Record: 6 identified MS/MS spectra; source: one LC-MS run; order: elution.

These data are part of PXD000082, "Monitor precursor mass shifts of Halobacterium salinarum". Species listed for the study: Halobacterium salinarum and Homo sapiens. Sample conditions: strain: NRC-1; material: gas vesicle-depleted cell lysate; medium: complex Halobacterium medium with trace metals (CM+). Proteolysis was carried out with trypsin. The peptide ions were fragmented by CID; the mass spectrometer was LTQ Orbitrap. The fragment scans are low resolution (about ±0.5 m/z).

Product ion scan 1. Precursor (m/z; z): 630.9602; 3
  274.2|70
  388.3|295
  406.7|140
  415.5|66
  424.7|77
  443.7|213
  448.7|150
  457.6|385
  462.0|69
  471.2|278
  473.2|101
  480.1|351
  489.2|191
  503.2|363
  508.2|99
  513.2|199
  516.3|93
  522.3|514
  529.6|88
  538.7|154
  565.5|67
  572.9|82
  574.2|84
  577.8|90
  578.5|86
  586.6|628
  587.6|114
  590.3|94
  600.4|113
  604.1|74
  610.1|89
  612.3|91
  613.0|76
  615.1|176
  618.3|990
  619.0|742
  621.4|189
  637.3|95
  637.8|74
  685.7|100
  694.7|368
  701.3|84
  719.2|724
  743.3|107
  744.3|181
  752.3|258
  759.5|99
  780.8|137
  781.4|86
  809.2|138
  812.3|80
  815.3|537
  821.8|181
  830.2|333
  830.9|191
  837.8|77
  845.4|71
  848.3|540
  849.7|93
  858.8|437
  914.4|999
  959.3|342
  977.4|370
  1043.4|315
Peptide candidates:
1) TEVREEAVEETDDGGVR - very strong, 99%
Modifications: none
Chemical formula: C75H123N23O34
Share of listed intensity explained: 66%
Protein: Bis-gamma-glutamylcystine reductase (merA, Q9HSN0)
Location: 235-251
Residues the ladder does not order: T1-E2, R4-E6
Ion assignments: 274.2 -> y2+; 388.3 -> y4+; 424.7 -> y8++; 448.7 -> b8-H2O++; 457.6 -> b8++; 489.2 -> y9++; 503.2 -> y5+; 513.2 -> b9-H2O++; 522.3 -> b9++; 538.7 -> y10++; 574.2 -> y11++; 577.8 -> b10-H2O++; 586.6 -> b10++; 618.3 -> y6+; 637.3 -> b11++; 694.7 -> b12++; 719.2 -> y7+; 743.3 -> b13-H2O++; 744.3 -> b6+; 752.3 -> b13++; 780.8 -> b14++; 781.4 -> y14++; 809.2 -> b15++; 815.3 -> b7+; 830.9 -> y15++; 848.3 -> y8+; 858.8 -> b16++; 914.4 -> b8+; 977.4 -> y9+; 1043.4 -> b9+

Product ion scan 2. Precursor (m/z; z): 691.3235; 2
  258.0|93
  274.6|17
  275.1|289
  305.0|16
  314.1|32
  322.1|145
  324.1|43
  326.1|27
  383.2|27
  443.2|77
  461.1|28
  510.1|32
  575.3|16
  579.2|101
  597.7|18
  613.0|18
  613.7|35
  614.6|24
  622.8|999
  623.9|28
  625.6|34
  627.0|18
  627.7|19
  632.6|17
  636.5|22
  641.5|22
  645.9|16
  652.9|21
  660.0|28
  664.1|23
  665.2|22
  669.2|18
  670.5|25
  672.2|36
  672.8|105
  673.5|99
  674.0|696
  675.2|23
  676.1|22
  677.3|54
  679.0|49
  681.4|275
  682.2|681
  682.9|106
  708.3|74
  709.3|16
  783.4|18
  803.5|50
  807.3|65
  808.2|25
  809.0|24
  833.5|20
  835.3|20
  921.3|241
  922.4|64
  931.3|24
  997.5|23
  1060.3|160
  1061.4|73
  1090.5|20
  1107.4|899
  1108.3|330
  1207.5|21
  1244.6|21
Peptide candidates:
1) HHWNVEGAEFR - very strong, 99%
Modifications: none
Chemical formula: C62H84N20O17
Share of listed intensity explained: 67%
Protein: DNA protection during starvation protein (dps, Q9HMP7)
Location: 51-61
Residues the ladder does not order: G7-A8
Ion assignments: 258.0 -> b2-NH3+; 275.1 -> b2+; 322.1 -> y2+; 443.2 -> b3-H2O+; 461.1 -> b3+; 579.2 -> y5+; 622.8 -> y10++; 682.2 -> parent-H2O++; 708.3 -> y6+; 709.3 -> y6+ isotope; 807.3 -> y7+; 808.2 -> y7+ isotope; 921.3 -> y8+; 922.4 -> y8+ isotope; 931.3 -> b8+; 1060.3 -> b9+; 1061.4 -> b9+ isotope; 1090.5 -> y9-NH3+; 1107.4 -> y9+; 1108.3 -> y9+ isotope; 1207.5 -> b10+; 1244.6 -> y10+

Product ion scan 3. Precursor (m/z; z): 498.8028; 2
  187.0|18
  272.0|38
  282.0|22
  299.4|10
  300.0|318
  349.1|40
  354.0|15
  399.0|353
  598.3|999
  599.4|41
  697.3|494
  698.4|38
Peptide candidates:
1) IWVPIVNR - strong, 90%
Modifications: none
Chemical formula: C48H77N13O10
Share of listed intensity explained: 97%
Protein: Translation initiation factor 5A (eif5a, Q9HP78)
Location: 65-72
Residues the ladder does not order: I1-W2, P4-R8
Ion assignments: 282.0 -> b2-H2O+; 300.0 -> b2+; 349.1 -> y6++; 399.0 -> b3+; 598.3 -> y5+; 599.4 -> y5+ isotope; 697.3 -> y6+; 698.4 -> y6+ isotope

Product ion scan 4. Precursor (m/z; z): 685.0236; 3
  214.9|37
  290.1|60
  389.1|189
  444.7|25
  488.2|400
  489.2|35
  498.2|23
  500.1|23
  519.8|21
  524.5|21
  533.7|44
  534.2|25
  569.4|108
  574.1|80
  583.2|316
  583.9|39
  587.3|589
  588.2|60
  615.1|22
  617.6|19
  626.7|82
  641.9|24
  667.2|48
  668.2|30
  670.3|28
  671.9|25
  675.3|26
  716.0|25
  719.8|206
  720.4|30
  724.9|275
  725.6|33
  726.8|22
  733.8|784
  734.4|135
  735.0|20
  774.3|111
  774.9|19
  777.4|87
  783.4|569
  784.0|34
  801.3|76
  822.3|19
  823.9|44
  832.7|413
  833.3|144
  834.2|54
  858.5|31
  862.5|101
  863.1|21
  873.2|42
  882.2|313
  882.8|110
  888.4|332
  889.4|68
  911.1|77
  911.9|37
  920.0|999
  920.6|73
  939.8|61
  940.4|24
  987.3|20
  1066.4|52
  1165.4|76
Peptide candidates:
1) TLDGLDGVSHAVSDVVVVDR - very strong, 99%
Modifications: none
Chemical formula: C87H145N25O32
Share of listed intensity explained: 82%
Protein: Acetate--CoA ligase (acs2, Q9HQU8)
Location: 210-229
Residues the ladder does not order: T1-L2, G4-L5, G7-V8, D14-V15, D19-R20
Ion assignments: 290.1 -> y2+; 389.1 -> y3+; 444.7 -> y8++; 488.2 -> y4+; 498.2 -> b10++; 500.1 -> b5+; 533.7 -> b11++; 569.4 -> y5-H2O+ or y17-H2O+++; 583.2 -> b12++; 587.3 -> y5+; 588.2 -> y5+ isotope; 615.1 -> b6+; 626.7 -> b13++; 641.9 -> y12++; 675.3 -> b14-H2O++; 719.8 -> y14++; 724.9 -> b15-H2O++; 733.8 -> b15++; 774.3 -> b16-H2O++; 777.4 -> y15++; 783.4 -> b16++; 801.3 -> y7+; 823.9 -> b17-H2O++; 832.7 -> b17++; 858.5 -> b9+; 862.5 -> y17++; 882.2 -> b18++; 888.4 -> y8+; 889.4 -> y8+ isotope; 920.0 -> y18++; 1066.4 -> b11+; 1165.4 -> b12+

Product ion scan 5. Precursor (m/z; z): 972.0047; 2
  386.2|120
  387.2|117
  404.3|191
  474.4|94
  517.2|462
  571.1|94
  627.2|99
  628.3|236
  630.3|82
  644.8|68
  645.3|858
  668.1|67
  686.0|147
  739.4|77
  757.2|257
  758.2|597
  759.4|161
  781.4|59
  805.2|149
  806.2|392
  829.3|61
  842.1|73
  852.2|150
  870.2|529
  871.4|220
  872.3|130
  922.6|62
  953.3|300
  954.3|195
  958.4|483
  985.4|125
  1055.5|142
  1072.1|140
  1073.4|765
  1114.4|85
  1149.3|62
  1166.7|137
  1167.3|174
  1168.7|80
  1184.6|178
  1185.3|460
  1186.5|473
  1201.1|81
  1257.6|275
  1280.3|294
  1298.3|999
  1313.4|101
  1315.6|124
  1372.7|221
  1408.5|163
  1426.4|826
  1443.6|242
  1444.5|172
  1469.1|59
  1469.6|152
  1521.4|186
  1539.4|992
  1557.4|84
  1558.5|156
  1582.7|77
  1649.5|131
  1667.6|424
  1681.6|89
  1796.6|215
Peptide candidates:
1) GVDLDADALDSLIQLQEK - very strong, 99%
Modifications: none
Chemical formula: C83H139N21O32
Share of listed intensity explained: 73%
Protein: Phenylalanine--tRNA ligase beta subunit (pheT, Q9HMK3)
Location: 107-124
Residues the ladder does not order: G1-L4
Ion assignments: 404.3 -> y3+; 517.2 -> y4+; 571.1 -> b6+; 627.2 -> y5-H2O+; 628.3 -> y5-NH3+; 645.3 -> y5+; 668.1 -> b7-H2O+; 686.0 -> b7+; 739.4 -> b8-H2O+; 757.2 -> b8+; 758.2 -> y6+; 759.4 -> y6+ isotope; 842.1 -> a9+; 852.2 -> b9-H2O+; 870.2 -> b9+; 958.4 -> y8+; 985.4 -> b10+; 1072.1 -> b11+; 1073.4 -> y9+; 1167.3 -> b12-H2O+; 1185.3 -> b12+; 1186.5 -> y10+; 1257.6 -> y11+; 1298.3 -> b13+; 1372.7 -> y12+; 1408.5 -> b14-H2O+; 1426.4 -> b14+; 1443.6 -> y13+; 1444.5 -> y13+ isotope; 1539.4 -> b15+; 1558.5 -> y14+; 1667.6 -> b16+; 1796.6 -> b17+

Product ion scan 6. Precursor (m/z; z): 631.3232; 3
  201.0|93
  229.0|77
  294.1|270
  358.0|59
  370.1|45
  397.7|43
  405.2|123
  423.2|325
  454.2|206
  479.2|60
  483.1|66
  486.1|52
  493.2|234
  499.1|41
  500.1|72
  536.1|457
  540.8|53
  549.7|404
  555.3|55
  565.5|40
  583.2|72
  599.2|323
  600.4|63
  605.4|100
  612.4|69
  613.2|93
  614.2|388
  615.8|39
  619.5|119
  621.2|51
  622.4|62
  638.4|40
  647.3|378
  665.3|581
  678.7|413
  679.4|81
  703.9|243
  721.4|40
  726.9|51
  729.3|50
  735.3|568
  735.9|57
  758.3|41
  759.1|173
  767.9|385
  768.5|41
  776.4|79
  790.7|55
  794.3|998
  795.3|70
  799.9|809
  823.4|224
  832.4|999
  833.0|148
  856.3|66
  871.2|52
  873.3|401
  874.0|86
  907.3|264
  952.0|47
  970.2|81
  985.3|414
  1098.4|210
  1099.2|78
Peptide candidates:
1) DLEQLKEEIEELEFK - very strong, 99%
Modifications: none
Chemical formula: C84H134N18O31
Share of listed intensity explained: 83%
Protein: Phosphoserine phosphatase (VNG_0394C, Q9HS58)
Location: 118-132
Residues the ladder does not order: D1-L2
Ion assignments: 201.0 -> a2+; 229.0 -> b2+; 294.1 -> y2+; 358.0 -> b3+; 397.7 -> y6++; 423.2 -> y3+; 454.2 -> y7++; 486.1 -> b4+; 493.2 -> b8++; 536.1 -> y4+; 549.7 -> b9++; 583.2 -> y9++; 599.2 -> b5+; 605.4 -> b10-H2O++; 614.2 -> b10++; 647.3 -> y10++; 665.3 -> y5+; 678.7 -> b11++; 703.9 -> y11++; 735.3 -> b12++; 767.9 -> y12++; 790.7 -> b13-H2O++; 794.3 -> y6+; 795.3 -> y6+ isotope; 799.9 -> b13++; 823.4 -> y13-H2O++; 832.4 -> y13++; 856.3 -> b7+; 873.3 -> b14++; 907.3 -> y7+; 985.3 -> b8+; 1098.4 -> b9+; 1099.2 -> b9+ isotope